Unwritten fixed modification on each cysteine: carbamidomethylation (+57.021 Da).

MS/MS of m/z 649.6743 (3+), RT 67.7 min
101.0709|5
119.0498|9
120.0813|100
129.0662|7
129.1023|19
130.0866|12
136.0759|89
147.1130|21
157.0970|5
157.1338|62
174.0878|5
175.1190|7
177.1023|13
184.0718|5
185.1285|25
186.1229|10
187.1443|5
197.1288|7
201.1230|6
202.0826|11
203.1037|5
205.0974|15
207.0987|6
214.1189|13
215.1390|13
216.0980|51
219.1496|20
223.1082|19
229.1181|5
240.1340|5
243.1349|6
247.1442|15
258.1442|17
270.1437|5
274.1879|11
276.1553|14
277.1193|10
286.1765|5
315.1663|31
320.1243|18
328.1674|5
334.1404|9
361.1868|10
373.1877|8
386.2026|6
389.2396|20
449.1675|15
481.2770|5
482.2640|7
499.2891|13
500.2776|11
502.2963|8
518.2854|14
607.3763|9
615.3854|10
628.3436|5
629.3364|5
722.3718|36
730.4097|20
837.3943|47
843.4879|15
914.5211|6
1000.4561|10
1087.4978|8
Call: LTMMLNSNQALDIVEVR
Confidence: 90%
Modified residues: none
Molecular formula: C82H143N23O27S2
Calculated monoisotopic mass: 1945.9965 Da
Explained intensity: 13%
Cleavages seen: 8 of 16
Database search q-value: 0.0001
Observed mass: 1946.001 Da
Stretches of unproven order: L1-T2, M3-Q9, V14-E15
Assigned peaks:
730.41 → y6+
843.49 → y7+
215.14 → b2+
274.19 → y2+
615.39 → y5+
1087.50 → b10-NH3+
502.30 → y4+
197.13 → b2-H2O+
175.12 → y1+
386.20 → y3-NH3+
243.13 → y4-NH3++
914.52 → y8+
187.14 → a2+
328.17 → b3-H2O+
101.07 → Q immonium
Another precursor seems to contribute: ALTNVFVNSYDGFELEK, charge 3, m/z 649.32; its peaks: y1+ 147.11, b2+ 185.13, y2+ 276.16, b3+ 286.18, y3+ 389.24, b5+ 499.29, y4+ 518.29, y6+ 722.37, y7+ 837.39, y8+ 1000.46

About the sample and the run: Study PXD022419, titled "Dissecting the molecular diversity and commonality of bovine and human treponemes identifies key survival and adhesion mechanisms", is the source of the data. Recorded for this sample: material: cell pellet. The protein sample was treated with trypsin for digestion. Mass spectrometer: Q Exactive.